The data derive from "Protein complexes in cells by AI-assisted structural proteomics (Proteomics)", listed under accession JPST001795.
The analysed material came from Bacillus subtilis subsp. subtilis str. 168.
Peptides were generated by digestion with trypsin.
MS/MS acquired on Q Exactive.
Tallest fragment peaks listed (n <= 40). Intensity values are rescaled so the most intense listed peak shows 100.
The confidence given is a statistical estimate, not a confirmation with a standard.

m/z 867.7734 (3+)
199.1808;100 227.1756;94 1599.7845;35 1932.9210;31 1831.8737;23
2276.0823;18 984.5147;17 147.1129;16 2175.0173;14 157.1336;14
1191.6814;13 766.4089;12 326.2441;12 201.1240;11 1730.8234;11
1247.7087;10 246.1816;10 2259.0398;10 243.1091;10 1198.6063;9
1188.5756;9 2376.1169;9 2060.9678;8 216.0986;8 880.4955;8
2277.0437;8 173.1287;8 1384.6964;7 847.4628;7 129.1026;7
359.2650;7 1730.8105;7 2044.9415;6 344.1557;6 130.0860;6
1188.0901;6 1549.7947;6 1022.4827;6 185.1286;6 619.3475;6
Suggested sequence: LIVTNQTTMSQWDVHDIMELVK (secure)
Mods: none
Matched intensity: 81%
Bond coverage: 16 of 21
Observed mass: 2600.298 Da
Order not fixed by the main ion series: S10-Q11, D13-V14, D16-I17, M18-E19
Annotation: 129.1026 (y_1-18), 130.0860 (y_1-17), 147.1129 (y_1), 173.1287 (internal VT-28), 199.1808 (a_2), 201.1240 (internal VT), 216.0986 (internal TN), 227.1756 (b_2), 243.1091 (internal NQ), 246.1816 (y_2), 326.2441 (b_3), 344.1557 (internal TNQ), 359.2650 (y_3), 619.3475 (y_5), 847.4628 (y_7), 984.5147 (y_8), 1022.4827 (y_17-17^2+), 1198.6063 (y_10), 1384.6964 (y_11), 1599.7845 (y_13), 1730.8234 (y_14), 1831.8737 (y_15), 1932.9210 (y_16), 2060.9678 (y_17), 2175.0173 (y_18), 2259.0398 (y_19-17), 2276.0823 (y_19)